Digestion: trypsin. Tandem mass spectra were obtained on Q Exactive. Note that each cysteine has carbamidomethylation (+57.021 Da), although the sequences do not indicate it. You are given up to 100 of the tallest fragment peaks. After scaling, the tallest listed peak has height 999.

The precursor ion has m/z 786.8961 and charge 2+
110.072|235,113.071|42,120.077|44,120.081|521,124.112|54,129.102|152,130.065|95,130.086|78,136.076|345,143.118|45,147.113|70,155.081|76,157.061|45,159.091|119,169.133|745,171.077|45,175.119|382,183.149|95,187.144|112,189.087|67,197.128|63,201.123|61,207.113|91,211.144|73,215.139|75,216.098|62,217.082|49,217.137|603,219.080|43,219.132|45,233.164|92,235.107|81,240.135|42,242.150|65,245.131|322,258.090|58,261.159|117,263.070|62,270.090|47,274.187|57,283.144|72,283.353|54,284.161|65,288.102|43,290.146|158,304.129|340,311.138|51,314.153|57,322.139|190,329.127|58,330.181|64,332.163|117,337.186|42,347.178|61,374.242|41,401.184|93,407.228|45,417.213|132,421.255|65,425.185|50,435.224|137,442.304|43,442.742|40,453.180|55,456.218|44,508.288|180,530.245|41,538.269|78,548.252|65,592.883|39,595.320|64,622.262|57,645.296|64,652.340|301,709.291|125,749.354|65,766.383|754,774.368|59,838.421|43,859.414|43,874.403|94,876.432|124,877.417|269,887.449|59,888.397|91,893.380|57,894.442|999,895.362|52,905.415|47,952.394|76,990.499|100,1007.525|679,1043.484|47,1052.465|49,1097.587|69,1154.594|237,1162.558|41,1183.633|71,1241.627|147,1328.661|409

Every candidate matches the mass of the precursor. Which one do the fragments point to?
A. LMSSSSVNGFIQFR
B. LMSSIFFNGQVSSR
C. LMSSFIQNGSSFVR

It is C, LMSSFIQNGSSFVR.

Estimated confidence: confident, 99%
Fragment assignments:
894.44 → y8
766.38 → y7
1007.53 → y9
217.14 → a2
120.08 → imm. F
1328.66 → y12
175.12 → y1
304.13 → internal-SSF-H2O
245.13 → b2
652.34 → y6
877.42 → y8-NH3
1154.59 → y10
322.14 → internal-SSF
508.29 → y4
1241.63 → y11
435.22 → internal-SSFI
876.43 → y8-H2O
332.16 → b3
261.16 → internal-FI
990.50 → y9-NH3
401.18 → b4-H2O
233.16 → internal-FI-CO
207.11 → internal-SF-CO
235.11 → internal-SF
421.26 → y3
749.35 → y7-NH3
548.25 → b5-H2O
242.15 → internal-IQ
595.32 → y5
274.19 → y2
314.15 → b3-H2O
453.18 → internal-MSSF
219.08 → internal-MS